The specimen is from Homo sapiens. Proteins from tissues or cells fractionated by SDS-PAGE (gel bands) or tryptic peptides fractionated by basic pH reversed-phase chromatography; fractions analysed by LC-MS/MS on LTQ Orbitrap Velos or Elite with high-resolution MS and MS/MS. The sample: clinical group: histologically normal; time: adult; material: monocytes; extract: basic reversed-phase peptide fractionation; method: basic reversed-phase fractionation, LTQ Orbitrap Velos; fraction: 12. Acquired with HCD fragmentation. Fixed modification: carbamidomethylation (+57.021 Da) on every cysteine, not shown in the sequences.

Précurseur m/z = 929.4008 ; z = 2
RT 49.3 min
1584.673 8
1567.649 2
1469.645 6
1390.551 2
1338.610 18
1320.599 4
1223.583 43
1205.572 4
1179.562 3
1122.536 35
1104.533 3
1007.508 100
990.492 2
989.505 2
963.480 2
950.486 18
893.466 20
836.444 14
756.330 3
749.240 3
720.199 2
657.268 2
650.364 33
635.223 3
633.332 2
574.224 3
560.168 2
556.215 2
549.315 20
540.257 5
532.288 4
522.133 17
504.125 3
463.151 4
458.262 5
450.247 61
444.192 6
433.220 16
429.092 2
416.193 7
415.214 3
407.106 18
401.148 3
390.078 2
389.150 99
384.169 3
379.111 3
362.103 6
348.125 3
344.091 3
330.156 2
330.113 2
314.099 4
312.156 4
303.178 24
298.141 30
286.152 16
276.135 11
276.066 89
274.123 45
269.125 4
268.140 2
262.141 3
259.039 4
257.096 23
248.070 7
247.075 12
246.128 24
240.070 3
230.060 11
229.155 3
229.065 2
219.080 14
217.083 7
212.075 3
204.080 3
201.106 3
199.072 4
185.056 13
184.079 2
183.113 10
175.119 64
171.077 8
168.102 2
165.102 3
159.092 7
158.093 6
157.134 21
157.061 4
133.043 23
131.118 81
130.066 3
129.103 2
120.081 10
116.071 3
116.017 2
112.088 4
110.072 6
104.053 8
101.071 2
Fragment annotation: y1 at 175.119, y2 at 303.178, y3 at 450.247, y4 at 549.315, y5 at 650.364, y6 at 836.444, y7 at 893.466, y8 at 950.486, y9 at 1007.508, y10 at 1122.536, y11 at 1223.583, y12 at 1338.610, y13 at 1469.645, y14 at 1584.673, b2 at 274.123, b3 at 389.150, b5 at 635.223, y1-17 at 158.093, y2-17 at 286.152, y3-17 at 433.220, y4-17 at 532.288, y5-17 at 633.332, y9-18 at 989.505, y10-18 at 1104.533, y11-18 at 1205.572, y12-18 at 1320.599, y14-17 at 1567.649, b13-18 at 1390.551, a2 at 246.128, int(DT-18) at 199.072, int(DT) at 217.083, int(DM-28) at 219.080, int(DM) at 247.075, int(CD-28) at 248.070, int(CD) at 276.066, int(FQ) at 276.135, int(MDT-18) at 330.113, int(MDT) at 348.125, int(DMD) at 362.103, int(CDM) at 407.106, int(DMDT) at 463.151, int(CDMD) at 522.133, Q immonium at 101.071, M immonium at 104.053, R-17 immonium at 112.088, F immonium at 120.081, C(cam) immonium at 133.043, W immonium at 159.092
Candidate sequences:
#1 LCDMDTDGGGWTVFQR (99%)
Mods: only the fixed ones
Formula: C78H116N22O27S2
Calculated mass: 1856.7822 Da
Precursor error: +2.6 ppm
Bond coverage: 14 of 15
Observed mass: 1856.787 Da
Residues the ladder does not order: L1-C2